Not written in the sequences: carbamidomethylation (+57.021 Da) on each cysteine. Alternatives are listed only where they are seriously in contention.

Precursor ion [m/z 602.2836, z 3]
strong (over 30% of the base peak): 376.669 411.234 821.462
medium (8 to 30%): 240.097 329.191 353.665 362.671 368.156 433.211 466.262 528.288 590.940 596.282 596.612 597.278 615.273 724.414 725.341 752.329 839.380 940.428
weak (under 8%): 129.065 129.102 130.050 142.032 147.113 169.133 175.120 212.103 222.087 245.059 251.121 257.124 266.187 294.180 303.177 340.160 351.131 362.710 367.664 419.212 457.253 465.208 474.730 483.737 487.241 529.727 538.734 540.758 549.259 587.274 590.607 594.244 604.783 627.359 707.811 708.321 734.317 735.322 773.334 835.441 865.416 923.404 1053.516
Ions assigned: 175.12 y1 | 303.18 y2 | 597.28 y4 | 725.34 y5 | 839.38 y6 | 940.43 y7 | 1053.52 y8 | 615.27 b5 | 752.33 b6 | 376.67 b6(2+) | 865.42 b7 | 433.21 b7(2+) | 483.74 b8(2+) | 540.76 b9(2+) | 604.78 b10(2+) | 708.32 y5-17 | 923.40 y7-17 | 587.27 y9-17(2+) | 734.32 b6-18 | 367.66 b6-18(2+) | 368.16 b6-17(2+) | 474.73 b8-18(2+) | 596.28 parent-18(3+) | 596.61 parent-17(3+)
Putative IDs:
* EERQ[Deamidated]AHLTNQYMQR, probability 0.99
Mods: deamidation on Q4
Chemical formula: C74H117N25O26S
Monoisotopic mass: 1803.8322 Da
Cleavages seen: 8 of 13
From protein: Polyadenylate-binding protein 1 (PABPC1, P11940)
Residues: 372-385
Taxon: Homo sapiens

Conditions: The sample was taken from Homo sapiens. Recorded for this sample: strain: HEK293; material: cells; method: affinity purification LC-MS/MS, Q Exactive. Protease used: trypsin. Fragment ions were generated by HCD.